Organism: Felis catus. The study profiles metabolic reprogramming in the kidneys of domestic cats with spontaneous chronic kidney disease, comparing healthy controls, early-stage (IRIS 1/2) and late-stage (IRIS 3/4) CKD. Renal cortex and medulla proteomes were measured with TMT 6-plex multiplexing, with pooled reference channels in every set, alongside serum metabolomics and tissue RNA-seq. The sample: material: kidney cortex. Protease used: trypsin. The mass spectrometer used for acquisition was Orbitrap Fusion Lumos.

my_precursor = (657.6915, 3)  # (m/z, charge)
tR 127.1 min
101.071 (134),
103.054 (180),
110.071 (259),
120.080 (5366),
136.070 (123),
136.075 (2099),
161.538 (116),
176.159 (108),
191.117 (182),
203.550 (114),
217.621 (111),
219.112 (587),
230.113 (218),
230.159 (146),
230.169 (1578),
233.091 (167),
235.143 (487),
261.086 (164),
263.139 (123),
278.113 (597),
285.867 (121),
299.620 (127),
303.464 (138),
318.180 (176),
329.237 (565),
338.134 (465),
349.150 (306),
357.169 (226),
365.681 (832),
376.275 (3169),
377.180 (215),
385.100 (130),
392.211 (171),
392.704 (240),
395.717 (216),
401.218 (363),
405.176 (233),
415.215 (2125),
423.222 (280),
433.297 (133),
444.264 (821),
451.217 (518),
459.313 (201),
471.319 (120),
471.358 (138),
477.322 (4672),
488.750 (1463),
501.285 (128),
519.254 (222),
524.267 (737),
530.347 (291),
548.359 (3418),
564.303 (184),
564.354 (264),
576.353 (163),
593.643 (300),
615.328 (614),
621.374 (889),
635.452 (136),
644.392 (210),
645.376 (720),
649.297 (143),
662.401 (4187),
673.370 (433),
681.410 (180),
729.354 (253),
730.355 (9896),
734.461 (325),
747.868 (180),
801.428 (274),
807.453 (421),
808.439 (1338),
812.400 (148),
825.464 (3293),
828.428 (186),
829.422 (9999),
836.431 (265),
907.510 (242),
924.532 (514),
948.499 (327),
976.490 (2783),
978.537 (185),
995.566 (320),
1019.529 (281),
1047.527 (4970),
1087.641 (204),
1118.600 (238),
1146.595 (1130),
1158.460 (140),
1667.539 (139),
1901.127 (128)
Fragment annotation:
- 376.275: y1
- 477.322: y2
- 548.359: y3
- 662.401: y4
- 825.464: y5
- 924.532: y6
- 995.566: y7
- 329.237: b1
- 444.264: b2
- 501.285: b3
- 615.328: b4
- 730.355: b5
- 829.422: b6
- 976.490: b7
- 1047.527: b8
- 1146.595: b9
- 459.313: y2-H2O
- 230.159: y2-H2O^2
- 530.347: y3-H2O
- 644.392: y4-H2O
- 645.376: y4-NH3
- 807.453: y5-H2O
- 808.439: y5-NH3
- 907.510: y6-NH3
- 978.537: y7-NH3
- 812.400: b6-NH3
- 801.428: a6
- 948.499: a7
- 1019.529: a8
- 1118.600: a9
- 191.117: internal-FA-CO
- 219.112: internal-FA
- 235.143: internal-VY-CO
- 263.139: internal-VY
- 278.113: internal-YN
- 318.180: internal-VFA
- 349.150: internal-YNA
- 377.180: internal-VYN
- 120.080: immonium F
- 136.075: immonium Y
- 230.169: tag ion
Plausible peptides:
  (tmt)-VDGNDVFAVYNATK(tmt) (very strong)
Calculated monoisotopic mass: 1970.0515 Da
Error: +0.6 ppm
Bonds covered: 13 of 13
Protein: 2-oxoisovalerate dehydrogenase subunit alpha (TMEM91, A0ABI7XAC1)
Location: 397-410